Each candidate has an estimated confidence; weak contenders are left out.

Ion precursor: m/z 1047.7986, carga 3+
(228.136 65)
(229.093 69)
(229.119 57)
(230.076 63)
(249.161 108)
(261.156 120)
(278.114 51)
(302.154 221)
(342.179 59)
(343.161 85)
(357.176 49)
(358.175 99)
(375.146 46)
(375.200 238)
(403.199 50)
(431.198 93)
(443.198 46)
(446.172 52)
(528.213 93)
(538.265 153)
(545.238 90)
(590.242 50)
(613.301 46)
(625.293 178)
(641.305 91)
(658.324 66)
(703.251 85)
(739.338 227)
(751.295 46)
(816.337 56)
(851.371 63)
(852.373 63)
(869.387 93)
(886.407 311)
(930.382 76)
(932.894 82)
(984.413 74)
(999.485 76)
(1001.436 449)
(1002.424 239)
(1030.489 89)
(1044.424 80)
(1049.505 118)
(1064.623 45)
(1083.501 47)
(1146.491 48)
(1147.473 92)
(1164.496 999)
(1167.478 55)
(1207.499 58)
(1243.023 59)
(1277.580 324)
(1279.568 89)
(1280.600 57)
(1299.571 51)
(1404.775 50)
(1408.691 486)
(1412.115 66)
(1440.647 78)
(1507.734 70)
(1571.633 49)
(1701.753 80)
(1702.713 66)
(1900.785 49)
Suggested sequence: MAVENINNIDKDDDNYIYDFNSYNNK
Match probability: 99%
Modifications: none
Formula: C135H197N35O50S
Theoretical neutral mass: 3140.3669 Da
Mass error: +2.2 ppm
Explained intensity: 68%
Cleavages seen: 15 of 25
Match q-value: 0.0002
Order not shown by the fragments: M1-V3, D10-N15, D19-F20, N25-K26
Ions assigned:
mz,ion
228.136,int NI
229.093,int NN
229.119,int VE
230.076,int DN
261.156,y2
278.114,int NY
302.154,b3
342.179,int NIN
343.161,int VEN
357.176,int ENI
358.175,y3-NH3
375.200,y3
403.199,a4
431.198,b4
528.213,b5-NH3
538.265,y4
545.238,b5
613.301,b11-NH3++
625.293,y5
641.305,b6-NH3
658.324,b6
739.338,y6
851.371,b15++
869.387,b8-NH3
886.407,b8
932.894,b16++
984.413,y8-NH3
999.485,b9
1001.436,y8
1146.491,y9-H2O
1147.473,y9-NH3
1164.496,y9
1277.580,y10
1412.115,y23-NH3++
1440.647,y11
1701.753,b15

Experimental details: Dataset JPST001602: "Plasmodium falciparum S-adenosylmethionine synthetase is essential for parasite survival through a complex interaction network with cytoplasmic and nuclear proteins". The proteins had been digested by trypsin. Fragmented by HCD.